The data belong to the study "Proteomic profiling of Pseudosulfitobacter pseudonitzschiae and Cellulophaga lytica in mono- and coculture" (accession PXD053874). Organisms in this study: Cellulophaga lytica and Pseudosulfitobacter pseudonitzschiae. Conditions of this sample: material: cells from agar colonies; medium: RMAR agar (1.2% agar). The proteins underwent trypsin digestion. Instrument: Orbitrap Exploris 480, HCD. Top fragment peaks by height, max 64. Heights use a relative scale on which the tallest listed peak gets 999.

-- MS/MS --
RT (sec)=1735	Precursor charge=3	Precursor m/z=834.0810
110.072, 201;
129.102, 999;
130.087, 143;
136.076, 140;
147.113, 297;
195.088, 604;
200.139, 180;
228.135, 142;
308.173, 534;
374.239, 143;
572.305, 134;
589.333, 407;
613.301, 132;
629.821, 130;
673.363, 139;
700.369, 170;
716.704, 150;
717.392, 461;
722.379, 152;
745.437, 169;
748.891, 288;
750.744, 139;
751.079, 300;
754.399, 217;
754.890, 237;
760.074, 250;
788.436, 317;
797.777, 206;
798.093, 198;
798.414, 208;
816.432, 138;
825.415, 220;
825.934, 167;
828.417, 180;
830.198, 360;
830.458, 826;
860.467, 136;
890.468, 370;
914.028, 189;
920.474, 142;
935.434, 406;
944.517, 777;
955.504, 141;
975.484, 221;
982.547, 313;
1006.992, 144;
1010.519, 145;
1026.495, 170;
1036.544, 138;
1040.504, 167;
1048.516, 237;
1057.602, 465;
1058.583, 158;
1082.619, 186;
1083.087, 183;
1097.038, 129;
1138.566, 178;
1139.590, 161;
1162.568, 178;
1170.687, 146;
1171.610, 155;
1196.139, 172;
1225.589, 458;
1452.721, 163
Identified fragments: imm(H) 110.072, y1-H2O 129.102, y1-NH3 130.087, imm(Y) 136.076, y1 147.113, b2 195.088, int(GGI) 228.135, b3 308.173, y10++ 613.301, b13-NH3++ 629.821, y6 745.437, prec-NH3+++ 828.417, y7 860.467, b10 935.434, y8 975.484, y19++ 1040.504, b11 1048.516, y20++ 1097.038, y9 1138.566, b12 1162.568, y10 1225.589, y12 1452.721
Top candidate: GHLINGNDGGINISYDDGKNWIK (0.99)
Formula: C109H166N32O36; Monoisotopic mass: 2499.2142 Da; Explained intensity: 37%; Backbone bonds with an ion: 12 of 22; Protein match: Glycosyl hydrolase BNR repeat-containing protein (Celly_1400, F0RHW3); Residues: 457-479; Measured neutral mass: 2499.221 Da